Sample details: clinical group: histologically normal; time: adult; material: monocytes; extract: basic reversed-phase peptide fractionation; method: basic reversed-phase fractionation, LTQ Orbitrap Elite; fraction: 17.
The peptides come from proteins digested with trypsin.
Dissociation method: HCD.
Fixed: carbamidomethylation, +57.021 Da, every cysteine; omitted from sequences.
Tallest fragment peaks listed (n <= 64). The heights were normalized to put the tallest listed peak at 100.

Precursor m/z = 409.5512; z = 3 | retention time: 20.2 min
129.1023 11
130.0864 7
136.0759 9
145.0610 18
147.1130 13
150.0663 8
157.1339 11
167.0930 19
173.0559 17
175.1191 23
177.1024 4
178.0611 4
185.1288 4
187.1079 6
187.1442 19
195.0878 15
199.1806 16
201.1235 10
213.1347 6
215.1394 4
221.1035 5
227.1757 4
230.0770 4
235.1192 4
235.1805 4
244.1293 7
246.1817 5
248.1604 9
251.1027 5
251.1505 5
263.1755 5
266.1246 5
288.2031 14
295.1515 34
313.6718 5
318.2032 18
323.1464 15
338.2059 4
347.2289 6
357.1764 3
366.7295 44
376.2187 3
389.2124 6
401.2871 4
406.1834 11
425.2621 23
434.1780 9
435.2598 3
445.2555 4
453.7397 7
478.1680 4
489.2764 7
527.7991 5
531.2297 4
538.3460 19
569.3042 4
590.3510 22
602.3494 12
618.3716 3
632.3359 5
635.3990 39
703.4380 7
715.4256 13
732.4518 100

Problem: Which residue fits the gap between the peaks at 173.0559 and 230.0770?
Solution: Here the gap is 57.0211, a match for glycine (G) with its residue mass of 57.0215.

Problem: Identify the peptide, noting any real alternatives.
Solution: (+43.01)-EGAGHPPLHLR (confidence 0.99)

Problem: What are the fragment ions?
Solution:
- 175.1191: y1
- 288.2031: y2
- 425.2621: y3
- 213.1347: y3^2
- 538.3460: y4
- 635.3990: y5
- 318.2032: y5^2
- 732.4518: y6
- 366.7295: y6^2
- 435.2598: y7^2
- 527.7991: y10^2
- 173.0559: b1
- 230.0770: b2
- 618.3716: y5-NH3
- 715.4256: y6-NH3
- 145.0610: a1
- 167.0930: int(GH-CO)
- 195.0878: int(GH)
- 235.1192: int(HP)
- 251.1505: int(LH)
- 266.1246: int(AGH)
- 323.1464: int(GAGH)
- 445.2555: int(HPPL)